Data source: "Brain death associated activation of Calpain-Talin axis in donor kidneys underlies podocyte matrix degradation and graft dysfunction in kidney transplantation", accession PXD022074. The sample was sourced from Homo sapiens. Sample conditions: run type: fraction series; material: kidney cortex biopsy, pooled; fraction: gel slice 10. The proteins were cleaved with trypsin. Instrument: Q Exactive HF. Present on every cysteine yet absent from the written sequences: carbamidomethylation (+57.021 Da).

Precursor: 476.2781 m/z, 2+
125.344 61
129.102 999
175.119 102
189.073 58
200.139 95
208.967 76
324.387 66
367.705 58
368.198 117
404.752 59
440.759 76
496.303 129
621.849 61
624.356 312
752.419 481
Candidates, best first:
* AKQQAHLR - very strong
Modifications: none; Molecular formula: C40H70N16O11; Matched intensity: 48%; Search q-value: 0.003; Organism: Homo sapiens; Neutral mass: 950.542 Da; Stretches of unproven order: A5-L7
Fragment annotation: 175.119 y_1, 200.139 b_2, 368.198 y_6-NH3 2+, 440.759 y_7 2+, 496.303 y_4, 624.356 y_5, 752.419 y_6